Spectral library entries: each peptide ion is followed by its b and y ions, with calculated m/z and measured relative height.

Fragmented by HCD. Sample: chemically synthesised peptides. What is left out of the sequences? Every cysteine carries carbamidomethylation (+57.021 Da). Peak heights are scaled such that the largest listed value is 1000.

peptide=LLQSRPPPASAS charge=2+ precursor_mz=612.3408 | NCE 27
x 106.050 int 22 assignment y1
x 177.087 int 127 assignment y2
x 227.175 int 203 assignment b2
x 264.119 int 57 assignment y3
x 348.214 int 42 assignment b6 2+
x 355.234 int 76 assignment b3
x 396.740 int 59 assignment b7 2+
x 432.209 int 66 assignment y5
x 442.266 int 18 assignment b4
x 445.266 int 43 assignment b8 2+
x 480.785 int 100 assignment b9 2+
x 499.257 int 54 assignment y10 2+
x 524.301 int 181 assignment b10 2+
x 529.262 int 97 assignment y6
x 555.799 int 27 assignment y11 2+
x 559.819 int 124 assignment b11 2+
x 598.367 int 1000 assignment b5
x 626.314 int 803 assignment y7
x 695.420 int 40 assignment b6
x 782.416 int 43 assignment y8
x 792.473 int 11 assignment b7
x 869.448 int 232 assignment y9
x 960.562 int 273 assignment b9
x 997.506 int 348 assignment y10
x 1047.595 int 242 assignment b10
x 1110.590 int 25 assignment y11
x 1118.632 int 32 assignment b11

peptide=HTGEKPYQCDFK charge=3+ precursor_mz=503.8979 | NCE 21
x 147.113 int 44 assignment y1
x 239.114 int 94 assignment b2
x 294.181 int 588 assignment y2
x 325.666 int 16 assignment b6 2+
x 407.198 int 15 assignment b7 2+
x 425.178 int 22 assignment b4
x 479.210 int 108 assignment y7 2+
x 543.258 int 12 assignment y8 2+
x 553.273 int 37 assignment b5
x 569.239 int 10 assignment y4
x 608.756 int 1000 assignment b10 2+
x 636.290 int 197 assignment y10 2+
x 682.290 int 70 assignment b11 2+
x 686.814 int 317 assignment y11 2+
x 697.297 int 19 assignment y5
x 860.361 int 13 assignment y6
x 957.413 int 23 assignment y7

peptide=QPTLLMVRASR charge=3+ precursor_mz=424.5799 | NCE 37
x 175.119 int 910 assignment y1
x 226.119 int 121 assignment b2
x 262.151 int 82 assignment y2
x 294.682 int 101 assignment y5 2+
x 333.188 int 206 assignment y3
x 360.203 int 348 assignment y6 2+
x 416.745 int 1000 assignment y7 2+
x 473.287 int 451 assignment y8 2+
x 523.811 int 869 assignment y9 2+
x 549.310 int 61 assignment b10 2+
x 572.337 int 221 assignment y10 2+
x 719.398 int 67 assignment y6

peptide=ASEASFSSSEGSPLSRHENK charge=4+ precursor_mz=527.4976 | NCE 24
x 131.081 int 134 assignment y2 2+
x 147.113 int 55 assignment y1
x 159.076 int 249 assignment b2
x 261.156 int 37 assignment y2
x 288.119 int 106 assignment b3
x 359.156 int 71 assignment b4
x 446.188 int 54 assignment b5
x 447.557 int 107 assignment y12 3+
x 476.567 int 90 assignment y13 3+
x 490.767 int 193 assignment y8 2+
x 505.578 int 60 assignment y14 3+
x 534.283 int 84 assignment y9 2+
x 554.601 int 54 assignment y15 3+
x 562.794 int 1000 assignment y10 2+
x 583.611 int 45 assignment y16 3+
x 593.257 int 60 assignment b6
x 607.290 int 49 assignment y17 3+
x 627.315 int 600 assignment y11 2+
x 650.305 int 86 assignment y18 3+
x 670.831 int 508 assignment y12 2+
x 679.315 int 92 assignment y19 3+
x 714.347 int 515 assignment y13 2+
x 757.863 int 315 assignment y14 2+
x 831.398 int 98 assignment y15 2+
x 874.914 int 109 assignment y16 2+
x 910.432 int 58 assignment y17 2+

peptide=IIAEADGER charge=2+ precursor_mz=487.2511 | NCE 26
x 175.119 int 13 assignment y1
x 227.175 int 250 assignment b2
x 298.213 int 38 assignment b3
x 304.162 int 1 assignment y2
x 338.648 int 2 assignment y6 2+
x 361.183 int 68 assignment y3
x 374.167 int 12 assignment y7 2+
x 427.255 int 9 assignment b4
x 430.709 int 23 assignment y8 2+
x 476.210 int 31 assignment y4
x 498.292 int 2 assignment b5
x 547.247 int 108 assignment y5
x 613.319 int 1 assignment b6
x 676.290 int 128 assignment y6
x 747.327 int 1000 assignment y7
x 860.411 int 88 assignment y8

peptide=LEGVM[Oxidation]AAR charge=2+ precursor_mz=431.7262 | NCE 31
x 175.119 int 167 assignment y1
x 232.618 int 43 assignment y4 2+
x 243.134 int 404 assignment b2
x 246.156 int 52 assignment y2
x 282.152 int 38 assignment y5 2+
x 300.155 int 120 assignment b3
x 317.193 int 132 assignment y3
x 399.224 int 28 assignment b4
x 464.229 int 269 assignment y4
x 563.297 int 81 assignment y5
x 620.318 int 1000 assignment y6
x 749.361 int 335 assignment y7

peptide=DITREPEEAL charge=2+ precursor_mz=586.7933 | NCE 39
x 132.102 int 926 assignment y1
x 203.139 int 539 assignment y2
x 229.118 int 263 assignment b2
x 308.158 int 22 assignment b5 2+
x 330.166 int 43 assignment b3
x 356.685 int 39 assignment b6 2+
x 421.206 int 18 assignment b7 2+
x 485.727 int 17 assignment b8 2+
x 486.267 int 254 assignment b4
x 558.277 int 38 assignment y5
x 615.310 int 400 assignment b5
x 712.362 int 77 assignment b6
x 841.405 int 815 assignment b7
x 843.421 int 49 assignment y7
x 944.468 int 329 assignment y8
x 970.448 int 1000 assignment b8
x 1041.485 int 166 assignment b9

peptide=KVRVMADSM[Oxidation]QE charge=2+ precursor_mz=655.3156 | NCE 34
x 148.060 int 304 assignment y1
x 228.171 int 28 assignment b2
x 276.119 int 401 assignment y2
x 384.272 int 175 assignment b3
x 400.726 int 95 assignment b7 2+
x 423.154 int 92 assignment y3
x 444.242 int 256 assignment b8 2+
x 483.340 int 76 assignment b4
x 510.186 int 59 assignment y4
x 517.760 int 288 assignment b9 2+
x 581.789 int 302 assignment b10 2+
x 685.418 int 245 assignment b6
x 696.250 int 24 assignment y6
x 800.445 int 1000 assignment b7
x 887.477 int 334 assignment b8
x 1034.512 int 426 assignment b9
x 1082.460 int 24 assignment y9
x 1162.571 int 26 assignment b10
x 1181.529 int 40 assignment y10